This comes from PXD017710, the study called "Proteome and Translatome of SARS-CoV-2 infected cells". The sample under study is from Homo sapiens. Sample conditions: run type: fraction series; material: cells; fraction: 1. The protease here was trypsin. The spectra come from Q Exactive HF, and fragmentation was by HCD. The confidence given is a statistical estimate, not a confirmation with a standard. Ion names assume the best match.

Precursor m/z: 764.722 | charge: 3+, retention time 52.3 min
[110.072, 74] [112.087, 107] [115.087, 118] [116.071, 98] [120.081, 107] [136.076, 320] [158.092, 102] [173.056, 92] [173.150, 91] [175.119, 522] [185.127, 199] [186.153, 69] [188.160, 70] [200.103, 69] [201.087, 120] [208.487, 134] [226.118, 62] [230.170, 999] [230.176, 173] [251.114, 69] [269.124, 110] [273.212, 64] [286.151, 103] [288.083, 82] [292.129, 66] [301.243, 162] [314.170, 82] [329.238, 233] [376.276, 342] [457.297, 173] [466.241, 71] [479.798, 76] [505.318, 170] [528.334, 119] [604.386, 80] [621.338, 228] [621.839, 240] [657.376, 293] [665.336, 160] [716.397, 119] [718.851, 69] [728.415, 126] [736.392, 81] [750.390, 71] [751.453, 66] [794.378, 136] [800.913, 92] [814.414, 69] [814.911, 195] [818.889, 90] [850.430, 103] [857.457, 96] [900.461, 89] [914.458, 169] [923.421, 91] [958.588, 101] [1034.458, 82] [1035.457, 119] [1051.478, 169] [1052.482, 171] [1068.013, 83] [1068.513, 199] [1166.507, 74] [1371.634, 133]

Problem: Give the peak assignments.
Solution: 112.087 (immonium R-NH3), 136.076 (immonium Y), 158.092 (y1-NH3), 175.119 (y1), 230.170 (tag ion), 286.151 (y2-NH3), 301.243 (a1), 329.238 (b1), 457.297 (b2), 466.241 (y3), 528.334 (b3), 621.338 (b9²⁺), 621.839 (b9²⁺ iso1), 657.376 (b4), 665.336 (y5), 728.415 (b5), 794.378 (y6), 814.414 (b12²⁺), 857.457 (b6), 923.421 (y7), 1034.458 (y8-NH3), 1051.478 (y8), 1052.482 (y8 iso1), 1166.507 (y9)

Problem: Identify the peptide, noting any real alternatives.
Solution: [TMT6plex]-VQAEAERLDQEEAQYQR
Match confidence: very high

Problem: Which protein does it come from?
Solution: Beclin-1 (BECN1, Q14457), residues 215 to 231.

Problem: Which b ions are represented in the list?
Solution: b1, b2, b3, b4, b5, b6, b9 and b12.